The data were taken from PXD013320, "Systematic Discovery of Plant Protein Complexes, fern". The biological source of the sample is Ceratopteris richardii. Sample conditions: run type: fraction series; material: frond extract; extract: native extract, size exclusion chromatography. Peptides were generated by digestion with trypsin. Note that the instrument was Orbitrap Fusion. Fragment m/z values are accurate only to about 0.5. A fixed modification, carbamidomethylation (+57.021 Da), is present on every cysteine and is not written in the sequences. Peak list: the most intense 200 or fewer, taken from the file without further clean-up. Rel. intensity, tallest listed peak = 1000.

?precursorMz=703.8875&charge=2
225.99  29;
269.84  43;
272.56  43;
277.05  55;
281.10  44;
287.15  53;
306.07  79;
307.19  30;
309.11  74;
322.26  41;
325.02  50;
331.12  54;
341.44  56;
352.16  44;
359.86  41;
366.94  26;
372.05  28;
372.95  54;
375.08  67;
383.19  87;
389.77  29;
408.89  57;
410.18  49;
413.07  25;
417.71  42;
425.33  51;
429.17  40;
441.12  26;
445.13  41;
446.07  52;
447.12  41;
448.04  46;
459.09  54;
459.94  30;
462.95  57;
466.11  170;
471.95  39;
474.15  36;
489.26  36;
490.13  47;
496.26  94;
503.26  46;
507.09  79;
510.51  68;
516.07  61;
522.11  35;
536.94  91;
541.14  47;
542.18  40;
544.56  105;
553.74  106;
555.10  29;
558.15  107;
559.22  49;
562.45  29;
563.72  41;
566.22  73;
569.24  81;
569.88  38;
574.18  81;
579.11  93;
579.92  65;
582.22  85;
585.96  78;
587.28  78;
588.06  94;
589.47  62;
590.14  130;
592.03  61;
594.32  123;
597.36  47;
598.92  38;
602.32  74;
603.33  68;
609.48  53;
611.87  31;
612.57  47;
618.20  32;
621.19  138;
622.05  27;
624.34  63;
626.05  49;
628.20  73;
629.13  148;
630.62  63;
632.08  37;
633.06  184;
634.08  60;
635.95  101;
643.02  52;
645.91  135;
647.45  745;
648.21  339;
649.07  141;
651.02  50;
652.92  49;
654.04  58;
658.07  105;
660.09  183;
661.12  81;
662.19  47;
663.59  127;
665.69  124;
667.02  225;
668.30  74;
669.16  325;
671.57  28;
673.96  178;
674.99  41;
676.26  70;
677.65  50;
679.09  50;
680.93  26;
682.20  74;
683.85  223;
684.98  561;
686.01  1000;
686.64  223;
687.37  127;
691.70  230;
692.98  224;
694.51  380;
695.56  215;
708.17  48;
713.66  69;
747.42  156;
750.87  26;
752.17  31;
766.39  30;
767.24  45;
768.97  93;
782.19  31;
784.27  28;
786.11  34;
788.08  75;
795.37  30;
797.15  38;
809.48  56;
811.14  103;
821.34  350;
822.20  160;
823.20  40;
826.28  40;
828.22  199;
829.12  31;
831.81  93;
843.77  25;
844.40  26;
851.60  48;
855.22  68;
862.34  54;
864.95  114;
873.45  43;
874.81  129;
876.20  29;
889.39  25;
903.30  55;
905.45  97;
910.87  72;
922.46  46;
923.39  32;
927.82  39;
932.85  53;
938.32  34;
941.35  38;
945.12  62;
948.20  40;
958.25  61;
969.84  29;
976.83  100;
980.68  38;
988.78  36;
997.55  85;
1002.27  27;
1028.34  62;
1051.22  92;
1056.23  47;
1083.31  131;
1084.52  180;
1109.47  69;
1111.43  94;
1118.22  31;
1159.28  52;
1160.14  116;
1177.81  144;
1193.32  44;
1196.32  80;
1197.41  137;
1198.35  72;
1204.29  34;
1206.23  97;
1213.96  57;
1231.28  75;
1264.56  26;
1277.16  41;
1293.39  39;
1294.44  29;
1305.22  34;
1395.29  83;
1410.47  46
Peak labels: 466.11 y4, 579.11 y5 +I, 821.34 y7 +LE, 1083.31 y9 +DF, 1196.32 y10 +L, 647.45 y11^2 +P, 828.22 b7, 941.35 b8 +I, 558.15 a5, 694.51 precursor-H2O^2, 822.20 y7 13C, 829.12 b7 13C
Call: IPLDFLEIGSFR (prob. 99%)
Mods: none
Theoretical neutral mass: 1405.7606 Da
Bonds covered: 6 of 11
Source protein: Uncharacterized protein (KP509_35G060100, A0A8T2QH74)
Position in protein: 304-315
Neutral mass: 1405.760 Da
Order taken from the database: D4-F5, L6-E7, G9-R12